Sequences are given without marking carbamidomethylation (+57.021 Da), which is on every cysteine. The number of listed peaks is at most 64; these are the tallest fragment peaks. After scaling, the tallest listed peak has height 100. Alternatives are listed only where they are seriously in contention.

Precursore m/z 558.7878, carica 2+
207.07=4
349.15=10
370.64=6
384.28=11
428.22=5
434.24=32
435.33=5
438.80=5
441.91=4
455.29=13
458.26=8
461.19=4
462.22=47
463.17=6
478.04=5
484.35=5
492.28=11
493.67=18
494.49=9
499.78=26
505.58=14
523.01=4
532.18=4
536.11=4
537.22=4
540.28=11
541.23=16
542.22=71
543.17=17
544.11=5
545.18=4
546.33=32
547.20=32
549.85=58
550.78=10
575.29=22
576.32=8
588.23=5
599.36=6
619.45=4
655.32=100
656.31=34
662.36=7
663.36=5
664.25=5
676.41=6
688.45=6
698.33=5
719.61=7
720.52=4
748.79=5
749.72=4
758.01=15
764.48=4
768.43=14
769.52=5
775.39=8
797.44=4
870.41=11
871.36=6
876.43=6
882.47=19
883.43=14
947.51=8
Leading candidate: FSNIISAHID
Assignment confidence: confident
Mods: none | Molecular formula: C50H77N13O16 | Calculated monoisotopic mass: 1115.5611 Da | Matched intensity: 60% | Bonds covered: 8 of 9 | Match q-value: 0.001 | Cleavage: one end was not made by the enzyme | Residues whose order the peaks leave open: F1-S2
Ions assigned: 207.07 -> a2, 349.15 -> b3, 384.28 -> y3, 434.24 -> a4, 455.29 -> y4, 462.22 -> b4, 463.17 -> b4 13C, 492.28 -> b9^2, 542.22 -> y5, 543.17 -> y5 13C, 549.85 -> parent-H2O^2, 575.29 -> b5, 576.32 -> b5 13C, 655.32 -> y6, 656.31 -> y6 13C, 662.36 -> b6, 768.43 -> y7, 769.52 -> y7 13C, 870.41 -> b8, 871.36 -> b8 13C, 882.47 -> y8, 883.43 -> y8 13C

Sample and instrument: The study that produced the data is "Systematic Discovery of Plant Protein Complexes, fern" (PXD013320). Species of origin: Ceratopteris richardii. Recorded for this sample: run type: fraction series; material: frond extract; extract: native extract, size exclusion chromatography. The enzyme used for digestion was trypsin. Note that the instrument was Orbitrap Fusion. Low-resolution MS/MS; allow 0.5 m/z on fragment masses.